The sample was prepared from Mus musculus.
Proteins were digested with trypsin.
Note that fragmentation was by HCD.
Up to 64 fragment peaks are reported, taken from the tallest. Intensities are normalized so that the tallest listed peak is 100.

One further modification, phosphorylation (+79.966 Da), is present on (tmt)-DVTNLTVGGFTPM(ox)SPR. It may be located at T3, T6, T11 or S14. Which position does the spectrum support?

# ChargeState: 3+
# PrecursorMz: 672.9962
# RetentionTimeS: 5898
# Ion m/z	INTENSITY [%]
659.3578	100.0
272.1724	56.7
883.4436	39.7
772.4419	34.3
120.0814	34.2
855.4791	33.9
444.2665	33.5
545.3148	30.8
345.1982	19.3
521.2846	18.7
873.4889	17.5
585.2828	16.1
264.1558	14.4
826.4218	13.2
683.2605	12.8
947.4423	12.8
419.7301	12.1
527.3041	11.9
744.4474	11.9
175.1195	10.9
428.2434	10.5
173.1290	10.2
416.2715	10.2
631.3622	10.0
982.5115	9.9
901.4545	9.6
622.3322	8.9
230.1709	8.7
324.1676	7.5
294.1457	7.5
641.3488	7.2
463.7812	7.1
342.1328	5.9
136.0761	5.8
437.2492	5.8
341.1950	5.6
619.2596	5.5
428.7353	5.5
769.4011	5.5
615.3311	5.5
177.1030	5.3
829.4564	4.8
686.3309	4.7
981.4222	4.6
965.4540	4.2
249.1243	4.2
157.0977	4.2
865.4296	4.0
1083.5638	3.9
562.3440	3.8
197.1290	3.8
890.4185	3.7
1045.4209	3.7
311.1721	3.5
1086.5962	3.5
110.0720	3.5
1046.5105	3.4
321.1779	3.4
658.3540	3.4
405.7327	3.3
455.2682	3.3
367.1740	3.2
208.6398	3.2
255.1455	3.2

S14 is the site: (tmt)-DVTNLTVGGFTPM(ox)S(ph)PR. Modification at S14 explains y5++ at 342.1328 and y5+ at 683.2605; modification at T11 does not. Modification at S14 explains y5++ at 342.1328, y5+ at 683.2605 and b6+ at 873.4889; modification at T6 does not. S14, not T3, is consistent with b3+ at 545.3148, b4+ at 659.3578 and b5+ at 772.4419.

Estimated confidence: near certain, 99%
Annotation: y1+ = 175.12 | y2+ = 272.17 | y5+ = 683.26 | y5++ = 342.13 | y9+ = 1045.42 | b1+ = 345.20 | b2+ = 444.27 | b3+ = 545.31 | b4+ = 659.36 | b5+ = 772.44 | b6+ = 873.49 | b9+ = 1086.60 | y2-NH3+ = 255.15 | y3-H3PO4+ = 341.20 | y5-H3PO4+ = 585.28 | y5-CH4SO+ = 619.26 | y6-H3PO4+ = 686.33 | y8-H3PO4+ = 890.42 | y9-H3PO4+ = 947.44 | y9-CH4SO+ = 981.42 | y10-H3PO4+ = 1046.51 | b3-H2O+ = 527.30 | b4-H2O+ = 641.35 | b6-H2O+ = 855.48 | a2+ = 416.27 | a4+ = 631.36 | a5+ = 744.45 | internal VG = 157.10 | internal FT = 249.12 | F immonium = 120.08 | tag ion = 230.17